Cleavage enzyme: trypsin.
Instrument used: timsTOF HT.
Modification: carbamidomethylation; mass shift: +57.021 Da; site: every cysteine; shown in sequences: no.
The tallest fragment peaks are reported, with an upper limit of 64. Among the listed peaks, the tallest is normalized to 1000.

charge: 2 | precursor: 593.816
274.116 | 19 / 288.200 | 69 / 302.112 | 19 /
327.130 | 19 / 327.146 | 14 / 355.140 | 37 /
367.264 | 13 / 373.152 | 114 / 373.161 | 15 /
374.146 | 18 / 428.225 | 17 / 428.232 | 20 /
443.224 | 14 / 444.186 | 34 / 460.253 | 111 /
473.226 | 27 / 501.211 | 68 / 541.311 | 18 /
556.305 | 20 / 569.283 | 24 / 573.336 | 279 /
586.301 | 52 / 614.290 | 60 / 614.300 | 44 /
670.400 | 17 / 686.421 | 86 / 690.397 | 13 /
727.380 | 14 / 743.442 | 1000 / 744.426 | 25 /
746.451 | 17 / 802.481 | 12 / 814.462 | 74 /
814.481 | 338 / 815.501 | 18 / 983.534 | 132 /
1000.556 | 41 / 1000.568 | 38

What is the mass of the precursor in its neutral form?
Applying (m/z − 1.00728) × 2 yields 1185.617 Da.

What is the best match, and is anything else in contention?
1) ADWAGIIGDIR: firm

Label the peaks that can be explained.
y7	743.442
y8	814.481
y5	573.336
y9-NH3	983.534
b3	373.152
y4	460.253
y6	686.421
y2	288.200
b5	501.211
b6	614.290
a6	586.301
y9	1000.556
b3-H2O	355.140
b4	444.186
y5-NH3	556.305
int(WAGI)	428.232
int(DW)	302.112
y4-NH3	443.224
b7	727.380

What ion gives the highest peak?
That's y7 at m/z 743.442, in other words the last 7 residues (GIIGDIR), charge 1+.